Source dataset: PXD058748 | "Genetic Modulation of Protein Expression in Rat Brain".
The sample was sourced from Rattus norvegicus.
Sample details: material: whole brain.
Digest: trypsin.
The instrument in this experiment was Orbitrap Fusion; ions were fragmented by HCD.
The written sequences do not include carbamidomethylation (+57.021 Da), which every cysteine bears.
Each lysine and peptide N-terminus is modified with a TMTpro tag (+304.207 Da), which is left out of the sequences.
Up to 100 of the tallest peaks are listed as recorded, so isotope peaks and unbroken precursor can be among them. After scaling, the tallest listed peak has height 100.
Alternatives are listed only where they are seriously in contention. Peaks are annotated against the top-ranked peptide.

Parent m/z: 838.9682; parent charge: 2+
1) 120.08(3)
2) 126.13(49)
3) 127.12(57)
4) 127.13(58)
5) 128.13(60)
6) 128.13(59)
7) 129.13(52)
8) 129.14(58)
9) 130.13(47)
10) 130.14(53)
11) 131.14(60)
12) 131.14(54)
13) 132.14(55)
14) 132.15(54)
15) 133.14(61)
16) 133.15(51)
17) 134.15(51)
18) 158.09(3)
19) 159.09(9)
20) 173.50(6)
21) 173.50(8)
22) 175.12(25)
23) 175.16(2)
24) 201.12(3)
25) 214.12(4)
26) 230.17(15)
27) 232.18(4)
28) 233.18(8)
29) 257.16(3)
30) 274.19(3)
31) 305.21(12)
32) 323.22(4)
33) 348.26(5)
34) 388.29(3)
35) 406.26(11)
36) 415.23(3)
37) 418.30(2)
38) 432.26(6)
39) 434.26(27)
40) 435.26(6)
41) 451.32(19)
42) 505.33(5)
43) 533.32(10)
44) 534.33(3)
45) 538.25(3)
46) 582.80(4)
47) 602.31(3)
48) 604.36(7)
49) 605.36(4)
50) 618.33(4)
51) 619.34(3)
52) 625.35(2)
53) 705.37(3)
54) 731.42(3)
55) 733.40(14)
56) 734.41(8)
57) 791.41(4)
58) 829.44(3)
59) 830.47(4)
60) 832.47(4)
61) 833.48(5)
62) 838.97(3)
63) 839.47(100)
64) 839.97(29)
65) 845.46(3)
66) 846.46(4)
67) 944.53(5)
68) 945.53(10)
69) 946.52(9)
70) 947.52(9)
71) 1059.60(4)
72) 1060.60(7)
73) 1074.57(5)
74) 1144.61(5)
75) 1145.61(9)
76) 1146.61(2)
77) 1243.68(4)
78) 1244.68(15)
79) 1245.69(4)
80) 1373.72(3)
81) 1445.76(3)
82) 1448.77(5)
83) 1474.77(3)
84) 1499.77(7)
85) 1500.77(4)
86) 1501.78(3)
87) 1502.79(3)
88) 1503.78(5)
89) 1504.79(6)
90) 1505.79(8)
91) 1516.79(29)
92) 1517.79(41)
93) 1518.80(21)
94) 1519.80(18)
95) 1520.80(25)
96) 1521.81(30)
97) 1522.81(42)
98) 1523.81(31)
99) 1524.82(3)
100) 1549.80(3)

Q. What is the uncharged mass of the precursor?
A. Taking the proton mass 1.00728 off the m/z and then multiplying by 2 gives 1675.922 Da.

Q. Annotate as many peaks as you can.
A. 126.13 tag reporter | 127.12 tag reporter | 127.13 tag reporter | 128.13 tag reporter | 128.13 tag reporter | 129.13 tag reporter | 129.14 tag reporter | 130.13 tag reporter | 130.14 tag reporter | 131.14 tag reporter | 131.14 tag reporter | 132.14 tag reporter | 132.15 tag reporter | 133.14 tag reporter | 133.15 tag reporter | 134.15 tag reporter | 158.09 y1-NH3+ | 159.09 immonium W | 175.12 y1+ | 257.16 y2-NH3+ | 274.19 y2+ | 305.21 tag ion | 406.26 a1+ | 415.23 y4-NH3+ | 432.26 y4+ | 434.26 b1+ | 435.26 b1+ M+1 | 505.33 a2+ | 533.32 b2+ | 534.33 b2+ M+1 | 604.36 b3+ | 605.36 b3+ M+1 | 618.33 y5+ | 731.42 y6+ | 733.40 b4+ | 734.41 b4+ M+1 | 832.47 b5+ | 838.97 parent++ | 845.46 y7+ | 944.53 y8+ | 946.52 b6+ | 947.52 b6+ M+1 | 1059.60 b7+ | 1144.61 y10+ | 1243.68 y11+

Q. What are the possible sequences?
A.
1. EVAEVNLWGTVR, secure, 99%

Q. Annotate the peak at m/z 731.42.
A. m/z 731.42 = y6+; the last 6 residues (LWGTVR), charge 1+.

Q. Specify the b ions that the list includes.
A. b1, b2, b3, b4, b5, b6 and b7.

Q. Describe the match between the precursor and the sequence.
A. The computed m/z is 838.9682; the error is therefore 0.0 ppm.